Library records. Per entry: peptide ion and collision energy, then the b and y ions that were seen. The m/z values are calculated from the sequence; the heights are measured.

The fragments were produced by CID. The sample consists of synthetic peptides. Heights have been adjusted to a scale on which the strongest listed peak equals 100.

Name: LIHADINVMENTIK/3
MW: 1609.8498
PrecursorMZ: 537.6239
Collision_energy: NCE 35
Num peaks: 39
181.126 1 y3^2
182.621 1 b3^2
218.139 1 b4^2
227.175 1 b2
238.147 1 y4^2
260.197 1 y2
275.653 1 b5^2
302.669 1 y5^2
332.195 1 b6^2
361.245 1 y3
364.234 1 b3
368.189 35 y6^2
389.216 17 b7^2
417.723 17 y7^2
435.271 1 b4
438.751 89 b8^2
474.745 4 y8^2
475.287 12 y4
504.271 23 b9^2
531.287 1 y9^2
550.298 4 b5
568.792 4 b10^2
604.330 72 y5
624.319 1 y11^2
625.814 1 b11^2
663.382 7 b6
676.337 4 b12^2
692.848 2 y12^2
732.879 7 b13^2
735.371 100 y6
749.390 1 y13^2
777.425 37 b7
834.439 13 y7
876.494 30 b8
948.482 1 y8
1007.534 1 b9
1136.577 1 b10
1247.630 1 y11
1351.667 1 b12

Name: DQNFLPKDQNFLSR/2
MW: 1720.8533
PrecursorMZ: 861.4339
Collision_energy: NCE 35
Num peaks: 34
244.093 1 b2
262.151 1 y2
358.136 6 b3
375.235 3 y3
422.222 1 b7^2
440.220 1 y7^2
504.267 1 y8^2
505.204 15 b4
522.303 2 y4
552.793 7 y9^2
609.336 2 y10^2
618.288 5 b5
636.346 2 y5
674.320 1 b11^2
682.870 2 y11^2
715.341 1 b6
730.862 2 b12^2
739.891 9 y12^2
764.405 16 y6
774.378 1 b13^2
803.920 20 y13^2
843.436 5 b7
879.432 10 y7
958.463 6 b8
1007.527 3 y8
1086.521 3 b9
1104.580 100 y9
1200.564 1 b10
1217.664 15 y10
1347.633 1 b11
1364.732 2 y11
1460.717 1 b12
1478.775 1 y12
1547.749 1 b13

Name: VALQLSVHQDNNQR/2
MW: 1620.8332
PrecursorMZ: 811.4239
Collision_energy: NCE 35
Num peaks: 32
284.197 4 b3
303.178 2 y2
412.255 5 b4
417.220 3 y3
456.208 3 y7^2
505.742 2 y8^2
525.340 6 b5
531.263 32 y4
546.296 1 b10^2
549.258 4 y9^2
603.317 1 b11^2
605.800 12 y10^2
612.372 4 b6
646.290 23 y5
669.829 9 y11^2
711.440 3 b7
724.368 15 b13^2
726.371 23 y12^2
761.890 12 y13^2
774.349 40 y6
848.499 18 b8
911.408 100 y7
976.557 14 b9
1010.476 28 y8
1091.584 21 b10
1097.508 69 y9
1205.627 3 b11
1210.592 25 y10
1319.670 3 b12
1338.651 4 y11
1447.729 5 b13
1451.735 1 y12

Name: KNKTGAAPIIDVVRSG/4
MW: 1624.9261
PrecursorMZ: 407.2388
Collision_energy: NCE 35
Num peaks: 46
124.418 1 b3^3
158.101 1 b4^3
163.071 1 y2
177.108 1 b5^3
186.124 1 b3^2
200.787 1 b6^3
209.624 2 y4^2
224.466 1 b7^3
243.145 1 b2
256.817 1 b8^3
259.158 10 y5^2
294.512 1 b9^3
300.677 1 b6^2
316.672 16 y6^2
319.172 14 y3
332.206 10 b10^3
336.195 1 b7^2
370.549 26 b11^3
373.214 6 y7^2
384.722 3 b8^2
418.241 44 y4
429.756 1 y8^2
436.594 7 b13^3
441.264 56 b9^2
461.937 1 y14^3
472.288 1 b4
478.282 1 y9^2
488.628 9 b14^3
497.806 43 b10^2
499.951 2 y15^3
513.801 1 y10^2
517.309 14 y5
517.639 14 b15^3
529.309 1 b5
549.319 1 y11^2
555.319 100 b11^2
600.346 1 b6
604.854 9 b12^2
628.354 1 y13^2
632.336 20 y6
654.388 1 b13^2
671.383 1 b7
692.401 1 y14^2
745.420 1 y7
749.423 1 y15^2
768.436 1 b8

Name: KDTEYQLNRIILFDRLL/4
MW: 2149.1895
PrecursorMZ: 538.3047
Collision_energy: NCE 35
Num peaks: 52
173.092 1 b3^2
201.147 1 y3^2
244.129 1 b2
245.186 2 y2
258.661 1 y4^2
319.145 1 b5^2
332.195 13 y5^2
345.177 1 b3
383.174 7 b6^2
383.528 7 b9^3
388.737 11 y6^2
401.287 3 y3
421.223 5 b10^3
439.716 5 b7^2
445.279 3 y7^2
458.917 9 b11^3
462.626 3 y11^3
474.219 5 b4
496.612 29 b12^3
496.738 29 b8^2
505.312 4 y12^3
516.314 23 y4
545.635 4 b13^3
559.666 1 y13^3
574.788 4 b9^2
579.872 1 y9^2
583.977 1 b14^3
631.330 49 b10^2
636.011 2 b15^3
636.363 2 y15^3
636.893 20 y10^2
637.283 20 b5
663.382 46 y5
673.706 16 b16^3
674.705 9 y16^3
687.872 100 b11^2
693.435 25 y11^2
744.414 52 b12^2
757.464 4 y12^2
765.341 3 b6
776.466 18 y6
817.949 1 b13^2
875.462 1 b14^2
878.425 1 b7
889.551 1 y7
903.517 1 y14^2
953.513 1 b15^2
954.041 1 y15^2
992.468 1 b8
1002.635 1 y8
1010.055 1 b16^2
1272.779 1 y10

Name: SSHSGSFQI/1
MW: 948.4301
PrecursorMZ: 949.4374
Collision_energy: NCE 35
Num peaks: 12
312.130 3 b3
399.162 9 b4
407.229 1 y3
456.184 8 b5
494.261 1 y4
543.216 17 b6
551.282 1 y5
638.314 17 y6
690.284 43 b7
775.373 78 y7
818.343 100 b8
862.405 3 y8

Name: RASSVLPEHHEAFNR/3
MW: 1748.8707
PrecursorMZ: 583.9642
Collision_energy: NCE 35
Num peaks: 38
175.119 3 y1
228.146 1 b2
251.143 4 b5^2
254.137 1 y4^2
289.162 3 y2
307.685 2 b6^2
315.178 2 b3
356.211 3 b7^2
387.188 88 y6^2
402.210 6 b4
420.732 2 b8^2
436.230 14 y3
455.718 100 y7^2
489.262 64 b9^2
501.278 27 b5
507.267 67 y4
520.239 5 y8^2
557.791 52 b10^2
568.765 81 y9^2
614.362 94 b6
622.313 29 b11^2
625.307 7 y10^2
636.310 99 y5
657.831 17 b12^2
674.841 4 y11^2
711.415 5 b7
718.357 7 y12^2
731.365 10 b13^2
761.873 6 y13^2
773.369 89 y6
788.387 24 b14^2
797.392 13 y14^2
840.457 97 b8
910.428 13 y7
977.516 65 b9
1039.470 5 y8
1136.523 10 y9
1249.607 1 y10

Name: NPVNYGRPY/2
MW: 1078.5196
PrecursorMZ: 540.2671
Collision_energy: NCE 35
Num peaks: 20
182.081 1 y1
212.103 11 b2
279.134 31 y2
311.171 28 b3
328.164 1 y5^2
385.185 1 y6^2
401.204 3 b7^2
425.214 12 b4
435.235 18 y3
449.730 5 b8^2
483.246 60 y8^2
492.257 54 y4
588.278 10 b5
645.299 1 b6
655.320 44 y5
769.363 100 y6
801.400 29 b7
868.431 15 y7
898.453 1 b8
965.484 1 y8

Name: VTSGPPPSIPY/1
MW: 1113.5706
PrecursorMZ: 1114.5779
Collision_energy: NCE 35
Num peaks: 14
345.177 1 b4
392.218 1 y3
442.230 1 b5
539.282 1 b6
576.303 1 y5
636.335 7 b7
673.356 5 y6
723.367 3 b8
770.408 19 y7
827.430 9 y8
836.451 100 b9
914.462 5 y9
933.504 8 b10
1015.509 1 y10